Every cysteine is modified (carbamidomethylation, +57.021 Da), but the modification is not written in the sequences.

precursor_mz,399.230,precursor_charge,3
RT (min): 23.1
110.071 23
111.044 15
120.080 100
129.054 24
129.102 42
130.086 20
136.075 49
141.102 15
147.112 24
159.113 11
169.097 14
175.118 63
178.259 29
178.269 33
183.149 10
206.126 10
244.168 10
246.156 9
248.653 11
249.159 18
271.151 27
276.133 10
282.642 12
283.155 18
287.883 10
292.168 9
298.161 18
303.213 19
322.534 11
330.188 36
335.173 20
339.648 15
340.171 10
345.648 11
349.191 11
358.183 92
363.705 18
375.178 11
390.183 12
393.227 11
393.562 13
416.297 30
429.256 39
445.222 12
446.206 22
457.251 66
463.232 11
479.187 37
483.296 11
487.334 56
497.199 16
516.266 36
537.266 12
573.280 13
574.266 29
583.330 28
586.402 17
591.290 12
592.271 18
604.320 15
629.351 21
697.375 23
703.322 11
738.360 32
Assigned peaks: 175.118 -> y1 +R; 303.213 -> y2 +K; 416.297 -> y3 +L; 487.334 -> y4 +A; 244.168 -> y4++; 586.402 -> y5 +V; 483.296 -> y8++ +HEI; 322.534 -> y8+++; 497.199 -> b4; 479.187 -> b4-H2O; 592.271 -> b5-H2O; 393.227 -> precursor-H2O+++; 110.071 -> imm. H; 393.562 -> precursor-H2O+++ iso1
What it could be:
1. ETHEIVALKR [0.99]
Modified residues: none
Formula: C52H90N16O16
From protein: Cyclin-dependent kinase 5 (CDK5, A0A096MSP7)
Location: 25-34
Order not shown by the fragments: E1-T2, H3-E4

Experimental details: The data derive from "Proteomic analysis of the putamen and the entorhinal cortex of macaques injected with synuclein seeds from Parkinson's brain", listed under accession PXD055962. Sample details: organism: Papio (baboon). Protease: trypsin. For these measurements the instrument was Orbitrap Fusion Lumos and fragmentation was done by HCD.